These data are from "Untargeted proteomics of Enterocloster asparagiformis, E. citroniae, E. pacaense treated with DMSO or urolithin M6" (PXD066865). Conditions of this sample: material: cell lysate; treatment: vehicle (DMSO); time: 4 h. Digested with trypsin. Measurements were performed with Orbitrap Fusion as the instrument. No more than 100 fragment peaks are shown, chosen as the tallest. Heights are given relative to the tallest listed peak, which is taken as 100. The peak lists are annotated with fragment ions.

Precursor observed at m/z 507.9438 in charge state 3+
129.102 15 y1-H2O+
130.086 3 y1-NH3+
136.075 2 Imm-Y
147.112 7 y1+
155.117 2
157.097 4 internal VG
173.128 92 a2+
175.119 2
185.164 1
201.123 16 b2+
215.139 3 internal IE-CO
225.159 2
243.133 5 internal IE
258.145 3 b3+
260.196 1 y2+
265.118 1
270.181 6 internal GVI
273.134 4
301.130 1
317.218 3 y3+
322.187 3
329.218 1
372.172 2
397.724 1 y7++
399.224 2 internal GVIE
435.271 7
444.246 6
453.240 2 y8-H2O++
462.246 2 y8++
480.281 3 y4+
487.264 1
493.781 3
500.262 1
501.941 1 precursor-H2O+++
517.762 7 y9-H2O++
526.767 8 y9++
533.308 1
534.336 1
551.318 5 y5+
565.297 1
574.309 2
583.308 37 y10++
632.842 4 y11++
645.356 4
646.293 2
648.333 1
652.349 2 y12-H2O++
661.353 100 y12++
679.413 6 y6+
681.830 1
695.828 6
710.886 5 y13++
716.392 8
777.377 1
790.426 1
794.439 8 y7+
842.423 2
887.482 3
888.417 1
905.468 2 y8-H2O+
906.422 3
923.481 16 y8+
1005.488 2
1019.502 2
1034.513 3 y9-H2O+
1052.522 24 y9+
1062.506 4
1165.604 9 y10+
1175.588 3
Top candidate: TVGVIEEDKAYGIK (prob. 99%)
Modifications: none | Molecular formula: C68H112N16O23 | Error: +0.6 ppm | Protein match: Aldehyde-alcohol dehydrogenase (CLOSTASPAR_00305, C0CTK7) | Location: 100-113 | Neutral mass: 1520.810 Da | Residues the ladder does not order: none